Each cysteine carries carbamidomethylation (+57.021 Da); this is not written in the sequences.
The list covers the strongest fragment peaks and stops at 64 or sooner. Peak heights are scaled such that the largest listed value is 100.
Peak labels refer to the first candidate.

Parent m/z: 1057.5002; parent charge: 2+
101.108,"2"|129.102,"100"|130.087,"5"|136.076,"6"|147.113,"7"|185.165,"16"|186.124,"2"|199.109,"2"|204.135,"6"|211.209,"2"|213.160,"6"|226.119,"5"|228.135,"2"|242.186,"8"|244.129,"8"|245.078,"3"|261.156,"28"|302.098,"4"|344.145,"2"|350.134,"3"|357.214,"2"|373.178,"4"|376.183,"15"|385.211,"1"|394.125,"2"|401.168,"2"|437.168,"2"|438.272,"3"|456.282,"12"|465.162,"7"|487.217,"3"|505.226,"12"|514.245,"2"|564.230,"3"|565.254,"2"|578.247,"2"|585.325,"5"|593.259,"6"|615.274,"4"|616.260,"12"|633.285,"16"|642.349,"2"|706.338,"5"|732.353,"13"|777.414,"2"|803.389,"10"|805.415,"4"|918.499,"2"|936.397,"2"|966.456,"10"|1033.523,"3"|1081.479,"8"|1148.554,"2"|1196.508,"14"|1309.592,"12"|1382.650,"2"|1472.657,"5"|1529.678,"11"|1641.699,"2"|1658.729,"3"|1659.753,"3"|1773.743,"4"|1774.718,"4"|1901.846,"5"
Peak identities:
y1	147.113
y2	204.135
y3	261.156
y4	376.183
y5	505.226
y6	633.285
y7	732.353
y8	803.389
y9	966.456
y10	1081.479
y11	1196.508
y12	1309.592
y13	1472.657
y14	1529.678
y15	1658.729
y16	1773.743
y17	1901.846
b2	213.160
b4	456.282
b5	585.325
b6	642.349
b7	805.415
b8	918.499
b9	1033.523
b10	1148.554
b12	1382.650
y1-H2O	129.102
y1-NH3	130.087
y2-H2O	186.124
y3-NH3	244.129
y5-H2O	487.217
y6-H2O	615.274
y6-NH3	616.260
y15-NH3	1641.699
b4-H2O	438.272
a2	185.165
a7	777.414
internal VQ	228.135
internal LK	242.186
internal DE	245.078
internal DEG	302.098
internal IDD	344.145
internal EGY	350.134
internal LKD	357.214
internal DDY	394.125
internal DEGY	465.162
K immonium	101.108
Y immonium	136.076
Top hit: VLKDEGYIDDYAVQEDGGK - confident, 99%
Calculated mass: 2112.9851 Da
Bonds covered: 17 of 18
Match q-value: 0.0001
From protein: Small ribosomal subunit protein uS8 (rpsH, Q0K633)
Residues: 39-57
Species: Cupriavidus necator

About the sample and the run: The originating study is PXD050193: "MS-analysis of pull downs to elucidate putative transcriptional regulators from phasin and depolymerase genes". The sample was obtained from Cupriavidus necator H16. Conditions of this sample: strain: Re2058/pCB113 (derived from H16); material: promoter pull-down eluate from crude protein extract; medium: mineral salts medium with canola oil and urea; treatment: promoter DNA pull-down. The digesting enzyme was trypsin. The measurements were made on Q Exactive HF. Peaks come from MaxQuant's processed lists, in which most multiply charged fragments are given as 1+.